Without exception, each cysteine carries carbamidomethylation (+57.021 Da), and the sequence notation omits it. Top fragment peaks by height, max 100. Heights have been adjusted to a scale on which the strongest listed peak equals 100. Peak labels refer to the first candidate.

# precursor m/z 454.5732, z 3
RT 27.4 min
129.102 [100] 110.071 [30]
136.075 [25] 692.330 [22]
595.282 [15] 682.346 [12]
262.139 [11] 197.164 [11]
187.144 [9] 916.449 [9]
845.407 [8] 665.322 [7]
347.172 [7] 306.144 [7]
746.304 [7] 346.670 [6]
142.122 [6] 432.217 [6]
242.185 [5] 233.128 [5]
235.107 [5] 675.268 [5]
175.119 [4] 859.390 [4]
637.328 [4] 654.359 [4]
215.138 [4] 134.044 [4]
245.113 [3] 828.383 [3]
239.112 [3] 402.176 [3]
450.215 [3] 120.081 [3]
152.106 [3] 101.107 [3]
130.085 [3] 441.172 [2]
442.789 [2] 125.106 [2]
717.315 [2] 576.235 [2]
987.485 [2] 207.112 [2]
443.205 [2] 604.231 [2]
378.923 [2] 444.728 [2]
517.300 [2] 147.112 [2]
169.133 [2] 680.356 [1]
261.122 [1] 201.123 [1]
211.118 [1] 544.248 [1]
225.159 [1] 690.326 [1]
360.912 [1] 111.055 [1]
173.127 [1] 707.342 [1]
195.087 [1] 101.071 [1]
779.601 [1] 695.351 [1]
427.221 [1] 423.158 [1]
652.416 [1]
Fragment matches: [(101.107, "a1"), (110.071, "imm. H"), (134.044, "y1"), (136.075, "imm. Y"), (225.159, "b2-NH3"), (242.185, "b2"), (245.113, "y2-NH3"), (262.139, "y2"), (306.144, "internal YAA"), (402.176, "internal THY"), (427.221, "b4-NH3"), (441.172, "internal SDTH"), (443.205, "internal HYAA"), (450.215, "b8-NH3^2"), (517.300, "y5"), (665.322, "b6-NH3"), (680.356, "y6"), (682.346, "b6"), (828.383, "b7-NH3"), (845.407, "b7"), (916.449, "b8"), (987.485, "b9")]
Likeliest peptide: KISDTHYAALKD [near certain]
Mods: none
Molecular formula: C60H96N16O20
Calculated monoisotopic mass: 1360.6987 Da
Explained intensity: 35%
Bonds covered: 7 of 11
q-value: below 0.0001
Precursor neutral mass: 1360.698 Da
Order not fixed by the main ion series: K1-I2, S3-H6

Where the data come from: Sample conditions: material: cell pellet. Protein cleavage by trypsin. The instrument was Q Exactive.